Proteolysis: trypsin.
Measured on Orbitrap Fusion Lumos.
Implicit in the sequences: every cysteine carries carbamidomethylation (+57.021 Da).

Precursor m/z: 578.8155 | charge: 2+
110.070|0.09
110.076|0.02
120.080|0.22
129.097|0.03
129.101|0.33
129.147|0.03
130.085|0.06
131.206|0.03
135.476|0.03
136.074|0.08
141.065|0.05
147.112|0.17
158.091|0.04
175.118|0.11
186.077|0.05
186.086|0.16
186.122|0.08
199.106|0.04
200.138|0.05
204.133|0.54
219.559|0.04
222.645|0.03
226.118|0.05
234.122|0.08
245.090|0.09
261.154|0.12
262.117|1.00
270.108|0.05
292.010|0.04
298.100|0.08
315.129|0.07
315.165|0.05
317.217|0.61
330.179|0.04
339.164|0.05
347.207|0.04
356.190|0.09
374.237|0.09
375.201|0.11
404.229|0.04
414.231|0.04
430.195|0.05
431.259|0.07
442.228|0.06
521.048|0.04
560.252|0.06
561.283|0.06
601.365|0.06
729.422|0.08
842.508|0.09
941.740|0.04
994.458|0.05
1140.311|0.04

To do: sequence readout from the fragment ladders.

From precursor m/z 578.8155 and charge 2+, the neutral mass comes to 1155.616 Da.

y ladder as read from the C-terminus, with water plus a proton (19.018) as the base:
y1 147.112: +128.094 = K
y2 261.154: +114.042 = N
y3 374.237: +113.083 = L/I
y5 601.365: +227.128 = a gap that fits A + R, or L/I + N, or Q + V (order open)
y6 729.422: +128.057 = Q
y7 842.508: +113.086 = L/I
Gap from the last y ion to MH+: 314.12 = an unread stretch

b series, reading in from the N-terminus, initial value a proton (1.007):
b2 186.086: +185.079 = a gap that fits A + N, or G + Q (order open)
b3 315.129: +129.043 = E

Combined: [185.079]ELQ[227.128]LNK. These steps give only the mass of each gap. Any L could be I.

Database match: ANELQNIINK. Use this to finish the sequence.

Gap 185.079 -> AN (185.080)
Gap 227.128 -> NI (227.127)
Total: 1155.625 Da calculated, 1155.616 Da from the precursor.

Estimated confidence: 99%
Fragment matches: {"129.10": "y1-H2O", "130.09": "y1-NH3", "147.11": "y1", "158.09": "a2", "186.09": "b2", "261.15": "y2", "298.10": "b3-NH3", "315.13": "b3", "374.24": "y3", "601.37": "y5", "729.42": "y6", "842.51": "y7"}